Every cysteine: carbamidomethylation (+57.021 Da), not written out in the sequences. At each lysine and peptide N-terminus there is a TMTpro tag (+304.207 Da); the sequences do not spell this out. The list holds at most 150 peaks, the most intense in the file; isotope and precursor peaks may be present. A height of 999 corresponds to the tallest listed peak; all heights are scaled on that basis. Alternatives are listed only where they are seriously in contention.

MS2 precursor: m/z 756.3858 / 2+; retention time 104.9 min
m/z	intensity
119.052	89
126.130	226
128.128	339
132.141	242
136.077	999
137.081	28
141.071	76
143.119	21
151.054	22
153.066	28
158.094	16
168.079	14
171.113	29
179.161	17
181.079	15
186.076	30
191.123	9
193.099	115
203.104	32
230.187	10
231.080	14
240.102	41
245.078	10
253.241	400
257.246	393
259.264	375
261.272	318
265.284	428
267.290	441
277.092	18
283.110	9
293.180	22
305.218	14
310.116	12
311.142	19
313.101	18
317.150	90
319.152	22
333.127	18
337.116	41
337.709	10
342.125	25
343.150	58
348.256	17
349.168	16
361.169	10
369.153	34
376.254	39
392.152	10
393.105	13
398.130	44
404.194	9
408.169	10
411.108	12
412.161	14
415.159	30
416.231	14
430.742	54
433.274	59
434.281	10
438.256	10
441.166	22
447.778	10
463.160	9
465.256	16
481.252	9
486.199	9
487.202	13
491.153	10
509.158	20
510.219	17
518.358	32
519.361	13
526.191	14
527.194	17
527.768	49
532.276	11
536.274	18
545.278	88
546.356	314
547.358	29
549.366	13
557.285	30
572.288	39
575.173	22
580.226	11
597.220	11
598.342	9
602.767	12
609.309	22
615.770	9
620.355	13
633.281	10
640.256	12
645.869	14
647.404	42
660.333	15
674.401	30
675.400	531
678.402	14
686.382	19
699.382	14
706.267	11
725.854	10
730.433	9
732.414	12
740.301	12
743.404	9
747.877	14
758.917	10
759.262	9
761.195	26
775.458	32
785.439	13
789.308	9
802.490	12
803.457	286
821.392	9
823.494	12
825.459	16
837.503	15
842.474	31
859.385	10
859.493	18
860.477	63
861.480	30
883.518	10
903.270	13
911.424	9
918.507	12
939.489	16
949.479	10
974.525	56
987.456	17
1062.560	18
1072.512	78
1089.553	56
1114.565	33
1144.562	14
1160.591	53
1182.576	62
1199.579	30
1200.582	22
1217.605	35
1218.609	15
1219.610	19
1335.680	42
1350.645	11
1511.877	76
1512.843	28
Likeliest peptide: AGLEQGNDAGYL (secure, 99%)
Molecular formula: C59[13C]7H103N15[15N]2O23 | Calculated mass: 1510.7588 Da | Explained intensity: 44% | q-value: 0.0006 | From protein: Trifunctional enzyme subunit alpha, mitochondrial (Hadha, G3GXQ3) | Taxon: Cricetulus griseus | Measured neutral mass: 1510.757 Da | Order taken from the database: Y11-L12
Marked peaks:
ion	m/z
tag reporter	126.13
tag reporter	128.13
tag reporter	132.14
imm Y	136.08
imm Y iso1	137.08
a1	348.26
b1	376.25
internal QGND	415.16
b2	433.27
b2 iso1	434.28
a3	518.36
a3 iso1	519.36
b3	546.36
b3 iso1	547.36
a4	647.40
b4	675.40
parent-17^2+	747.88
b5-18	785.44
b5	803.46
b6-18	842.47
b6	860.48
b6 iso1	861.48
b7	974.53
b8-17	1072.51
b8	1089.55
b9	1160.59
b10-18	1199.58
b10-18 iso1	1200.58
b10	1217.61
b10 iso1	1218.61
b10 iso2	1219.61

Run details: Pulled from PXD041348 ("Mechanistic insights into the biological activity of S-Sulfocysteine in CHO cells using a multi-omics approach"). Sample organism: Cricetulus griseus. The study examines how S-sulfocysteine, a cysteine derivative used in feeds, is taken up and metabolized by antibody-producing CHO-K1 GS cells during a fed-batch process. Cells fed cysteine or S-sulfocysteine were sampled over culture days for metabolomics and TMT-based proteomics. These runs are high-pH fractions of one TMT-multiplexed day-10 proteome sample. Sample details: run type: fraction series; strain: CHO-K1 GS; material: cells; extract: tryptic peptides, high pH reversed-phase fraction; fraction: fraction 1. The peptides come from proteins digested with trypsin. Acquisition instrument: timsTOF Pro.